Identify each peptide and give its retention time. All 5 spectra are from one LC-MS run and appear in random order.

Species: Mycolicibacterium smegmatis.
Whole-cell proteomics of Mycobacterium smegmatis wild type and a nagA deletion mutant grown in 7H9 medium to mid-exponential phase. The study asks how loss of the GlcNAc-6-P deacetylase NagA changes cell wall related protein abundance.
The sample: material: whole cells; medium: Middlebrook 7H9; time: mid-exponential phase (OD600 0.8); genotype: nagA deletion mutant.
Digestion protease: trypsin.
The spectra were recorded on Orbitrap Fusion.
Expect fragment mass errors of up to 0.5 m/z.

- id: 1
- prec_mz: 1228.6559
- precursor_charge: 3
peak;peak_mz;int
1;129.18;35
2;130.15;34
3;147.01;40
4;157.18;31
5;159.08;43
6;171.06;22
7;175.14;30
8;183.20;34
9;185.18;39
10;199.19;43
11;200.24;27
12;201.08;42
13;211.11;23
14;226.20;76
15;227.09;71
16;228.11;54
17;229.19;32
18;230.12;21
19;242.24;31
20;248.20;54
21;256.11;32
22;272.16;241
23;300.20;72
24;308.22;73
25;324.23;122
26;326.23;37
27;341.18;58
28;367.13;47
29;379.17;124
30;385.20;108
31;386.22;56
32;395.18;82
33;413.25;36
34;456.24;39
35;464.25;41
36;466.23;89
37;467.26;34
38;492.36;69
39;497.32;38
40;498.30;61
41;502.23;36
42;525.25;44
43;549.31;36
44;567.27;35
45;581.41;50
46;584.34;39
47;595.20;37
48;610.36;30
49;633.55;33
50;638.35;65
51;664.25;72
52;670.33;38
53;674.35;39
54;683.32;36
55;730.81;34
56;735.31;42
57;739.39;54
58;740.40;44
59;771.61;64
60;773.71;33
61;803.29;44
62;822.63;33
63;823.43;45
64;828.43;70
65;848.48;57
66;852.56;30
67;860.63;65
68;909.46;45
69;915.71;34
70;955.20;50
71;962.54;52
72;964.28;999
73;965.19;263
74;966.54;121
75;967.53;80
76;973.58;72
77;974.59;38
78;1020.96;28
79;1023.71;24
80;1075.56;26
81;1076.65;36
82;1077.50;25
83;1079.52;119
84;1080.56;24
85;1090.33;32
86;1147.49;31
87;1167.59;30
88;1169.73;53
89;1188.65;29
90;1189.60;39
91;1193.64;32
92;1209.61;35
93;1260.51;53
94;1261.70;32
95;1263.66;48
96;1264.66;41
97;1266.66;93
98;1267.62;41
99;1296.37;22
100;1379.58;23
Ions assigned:
201.08 → b2
248.20 → y2
272.16 → b3
385.20 → b4
395.18 → y3
466.23 → y4
467.26 → y4 isotope
498.30 → b5
638.35 → y6
670.33 → b7
739.39 → y7
909.46 → y9
964.28 → y19++
966.54 → y10
967.53 → y10 isotope
1079.52 → y11
1167.59 → b11
1209.61 → y24++
1263.66 → y13
1264.66 → y13 isotope
1266.66 → b12
1267.62 → b12 isotope
Candidate peptides: {"EAALIATDPERVPPLALPPEPQDAILGGLTGDAFTK": "firm, 99%"}
RT: 105.5 min

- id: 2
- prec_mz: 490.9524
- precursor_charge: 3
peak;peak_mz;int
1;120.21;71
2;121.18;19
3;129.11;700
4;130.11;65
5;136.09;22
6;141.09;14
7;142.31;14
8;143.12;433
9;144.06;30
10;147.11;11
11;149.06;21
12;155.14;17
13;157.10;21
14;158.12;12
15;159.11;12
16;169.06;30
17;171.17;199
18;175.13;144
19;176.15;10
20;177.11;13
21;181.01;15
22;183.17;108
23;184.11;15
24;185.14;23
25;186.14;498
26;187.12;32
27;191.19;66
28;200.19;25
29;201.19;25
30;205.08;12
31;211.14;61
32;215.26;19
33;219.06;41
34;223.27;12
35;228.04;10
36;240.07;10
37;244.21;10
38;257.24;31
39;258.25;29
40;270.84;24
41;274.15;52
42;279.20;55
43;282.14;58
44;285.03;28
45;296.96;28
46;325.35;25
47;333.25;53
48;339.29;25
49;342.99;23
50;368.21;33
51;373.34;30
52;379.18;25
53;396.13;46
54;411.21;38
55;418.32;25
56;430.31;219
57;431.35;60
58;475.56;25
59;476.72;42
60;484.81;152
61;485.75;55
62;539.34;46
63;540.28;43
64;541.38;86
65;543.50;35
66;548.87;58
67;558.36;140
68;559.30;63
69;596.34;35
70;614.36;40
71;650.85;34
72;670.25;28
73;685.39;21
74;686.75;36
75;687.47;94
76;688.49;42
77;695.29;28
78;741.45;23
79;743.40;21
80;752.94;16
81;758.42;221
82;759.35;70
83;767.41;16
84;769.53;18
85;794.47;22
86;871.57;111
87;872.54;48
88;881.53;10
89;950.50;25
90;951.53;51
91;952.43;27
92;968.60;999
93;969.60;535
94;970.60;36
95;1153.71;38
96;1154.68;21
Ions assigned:
120.21 → Imm-F
143.12 → a2
157.10 → y1-H2O
171.17 → b2
175.13 → y1
257.24 → y2-NH3
274.15 → y2
373.34 → y3
430.31 → y4
431.35 → y4 isotope
484.81 → y9++
541.38 → y5-NH3 or b11-NH3++
548.87 → y10++
558.36 → y5
559.30 → y5 isotope
687.47 → y6
688.49 → y6 isotope
758.42 → y7
759.35 → y7 isotope
871.57 → y8
872.54 → y8 isotope
968.60 → y9
969.60 → y9 isotope
1153.71 → y11
1154.68 → y11 isotope
Candidate peptides: {"VAFGKPLAEQGVVR": "firm, 99%"}
RT: 40.3 min

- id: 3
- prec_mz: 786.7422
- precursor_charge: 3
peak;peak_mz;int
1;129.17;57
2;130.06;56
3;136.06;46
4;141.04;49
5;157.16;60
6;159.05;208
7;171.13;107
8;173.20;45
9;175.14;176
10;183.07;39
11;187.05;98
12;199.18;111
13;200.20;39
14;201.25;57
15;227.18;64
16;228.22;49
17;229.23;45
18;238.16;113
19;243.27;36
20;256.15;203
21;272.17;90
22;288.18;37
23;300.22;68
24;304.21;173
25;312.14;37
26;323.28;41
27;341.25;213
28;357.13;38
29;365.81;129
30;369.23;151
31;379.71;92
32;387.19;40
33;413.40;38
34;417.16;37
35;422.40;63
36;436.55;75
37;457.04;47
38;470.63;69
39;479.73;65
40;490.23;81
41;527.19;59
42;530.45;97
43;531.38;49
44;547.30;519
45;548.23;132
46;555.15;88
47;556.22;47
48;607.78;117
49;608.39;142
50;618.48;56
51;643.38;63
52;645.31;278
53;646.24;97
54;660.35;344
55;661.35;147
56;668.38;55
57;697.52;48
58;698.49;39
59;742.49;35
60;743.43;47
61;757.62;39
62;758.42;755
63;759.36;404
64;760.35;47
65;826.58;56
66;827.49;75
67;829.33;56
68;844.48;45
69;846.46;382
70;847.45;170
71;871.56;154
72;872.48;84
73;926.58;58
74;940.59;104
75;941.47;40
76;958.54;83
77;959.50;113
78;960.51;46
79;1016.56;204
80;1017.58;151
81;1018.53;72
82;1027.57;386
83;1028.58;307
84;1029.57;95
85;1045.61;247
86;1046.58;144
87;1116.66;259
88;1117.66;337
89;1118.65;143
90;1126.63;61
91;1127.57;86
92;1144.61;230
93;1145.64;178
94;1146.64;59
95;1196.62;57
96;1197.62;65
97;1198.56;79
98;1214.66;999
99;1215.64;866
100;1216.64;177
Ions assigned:
157.16 → y1-H2O
159.05 → Imm-W
175.14 → y1
201.25 → b3++
288.18 → b2
304.21 → y2
323.28 → b5++
379.71 → b6++
490.23 → y4
530.45 → b4
547.30 → y5
548.23 → y5 isotope
607.78 → y11++
643.38 → y6-NH3
645.31 → b5
646.24 → b5 isotope
660.35 → y6
661.35 → y6 isotope
758.42 → b6
759.36 → b6 isotope
846.46 → y7
847.45 → y7 isotope
871.56 → b7
872.48 → b7 isotope
940.59 → b8-H2O
941.47 → b8-H2O isotope
958.54 → b8
959.50 → y8
960.51 → y8 isotope
1016.56 → y9
1017.58 → y9 isotope
1045.61 → b9
1046.58 → b9 isotope
1117.66 → y10
1118.65 → y10 isotope
1126.63 → b10-H2O
1144.61 → b10
1145.64 → b10 isotope
1196.62 → y11-H2O
1197.62 → y11-NH3
1214.66 → y11
1215.64 → y11 isotope
Candidate peptides: {"MRIEDLISSVPTGLWIGGEER": "firm, 99%"}
RT: 105.1 min

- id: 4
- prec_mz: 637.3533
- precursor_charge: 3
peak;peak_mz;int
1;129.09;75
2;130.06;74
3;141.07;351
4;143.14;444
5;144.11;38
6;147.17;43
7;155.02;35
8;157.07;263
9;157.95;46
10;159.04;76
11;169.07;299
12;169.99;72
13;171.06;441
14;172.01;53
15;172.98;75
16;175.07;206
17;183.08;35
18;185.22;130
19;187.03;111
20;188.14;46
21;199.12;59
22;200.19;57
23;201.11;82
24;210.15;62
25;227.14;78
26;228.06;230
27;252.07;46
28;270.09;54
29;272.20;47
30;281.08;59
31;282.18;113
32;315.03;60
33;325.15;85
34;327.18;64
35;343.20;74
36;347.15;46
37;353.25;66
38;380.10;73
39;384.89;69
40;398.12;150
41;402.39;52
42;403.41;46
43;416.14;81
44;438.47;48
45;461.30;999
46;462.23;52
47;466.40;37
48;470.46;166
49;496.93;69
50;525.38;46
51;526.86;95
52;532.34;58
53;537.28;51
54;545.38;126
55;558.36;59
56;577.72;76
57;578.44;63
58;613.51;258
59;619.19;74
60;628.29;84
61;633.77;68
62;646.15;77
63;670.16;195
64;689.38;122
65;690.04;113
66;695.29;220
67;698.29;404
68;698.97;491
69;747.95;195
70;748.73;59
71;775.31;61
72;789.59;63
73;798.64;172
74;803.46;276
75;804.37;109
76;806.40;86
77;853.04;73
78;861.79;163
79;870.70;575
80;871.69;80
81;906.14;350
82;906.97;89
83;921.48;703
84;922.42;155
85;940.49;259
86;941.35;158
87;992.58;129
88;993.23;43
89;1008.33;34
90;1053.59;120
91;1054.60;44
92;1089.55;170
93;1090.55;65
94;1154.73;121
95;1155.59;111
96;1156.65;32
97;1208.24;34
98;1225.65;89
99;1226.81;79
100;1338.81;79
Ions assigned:
143.14 → a2
157.07 → y1-H2O
171.06 → b2
175.07 → y1
210.15 → b3-H2O
228.06 → b3
398.12 → b5-H2O
416.14 → b5
545.38 → b12-H2O++
577.72 → y10++
613.51 → y11++
670.16 → y12++
689.38 → y6
698.29 → y13++
747.95 → y14++
798.64 → y15++
803.46 → y7
870.70 → y17++
906.14 → y18++
940.49 → y8
941.35 → y8 isotope
1053.59 → y9
1054.60 → y9 isotope
1089.55 → b12-H2O
1090.55 → b12-H2O isotope
1154.73 → y10
1155.59 → y10 isotope
1225.65 → y11
1226.81 → y11 isotope
1338.81 → y12
Candidate peptides: {"VAGSTVGLATLHNASEVKR": "firm, 99%"}
RT: 34.5 min

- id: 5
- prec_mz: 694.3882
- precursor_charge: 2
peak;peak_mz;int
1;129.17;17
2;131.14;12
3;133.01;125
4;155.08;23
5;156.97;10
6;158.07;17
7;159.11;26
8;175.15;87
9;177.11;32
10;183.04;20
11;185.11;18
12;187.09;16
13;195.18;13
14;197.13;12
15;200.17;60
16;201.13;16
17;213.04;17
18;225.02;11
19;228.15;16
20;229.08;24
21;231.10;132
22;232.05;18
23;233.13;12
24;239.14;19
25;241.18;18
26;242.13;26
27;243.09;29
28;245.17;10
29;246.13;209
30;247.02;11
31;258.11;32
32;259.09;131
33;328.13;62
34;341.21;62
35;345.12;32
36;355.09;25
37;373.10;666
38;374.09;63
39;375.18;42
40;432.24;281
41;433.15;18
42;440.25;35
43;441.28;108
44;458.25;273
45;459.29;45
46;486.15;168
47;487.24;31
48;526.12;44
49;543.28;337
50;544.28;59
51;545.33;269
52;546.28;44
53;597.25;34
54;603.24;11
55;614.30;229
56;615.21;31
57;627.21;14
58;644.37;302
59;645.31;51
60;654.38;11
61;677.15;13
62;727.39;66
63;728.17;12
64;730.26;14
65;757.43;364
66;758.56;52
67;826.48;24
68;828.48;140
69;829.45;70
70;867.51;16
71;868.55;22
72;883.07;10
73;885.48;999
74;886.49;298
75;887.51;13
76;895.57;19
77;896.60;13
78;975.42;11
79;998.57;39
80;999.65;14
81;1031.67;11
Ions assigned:
175.15 → y1
229.08 → y2-NH3
246.13 → y2
258.11 → b2-H2O
259.09 → b2-NH3
373.10 → b3-NH3
374.09 → b3-NH3 isotope
375.18 → y3
432.24 → y4
433.15 → y4 isotope
486.15 → b4-NH3
487.24 → b4-NH3 isotope
543.28 → b5-NH3
544.28 → b5-NH3 isotope
545.33 → y5
546.28 → y5 isotope
614.30 → b6-NH3
615.21 → b6-NH3 isotope
644.37 → y6
645.31 → y6 isotope
727.39 → b7-NH3
757.43 → y7
758.56 → y7 isotope
826.48 → b8-NH3
828.48 → y8
829.45 → y8 isotope
868.55 → y9-NH3
885.48 → y9
886.49 → y9 isotope
998.57 → y10
999.65 → y10 isotope
Candidate peptides: {"QFNIGALVIGEAR": "firm, 99%"}
RT: 109.1 min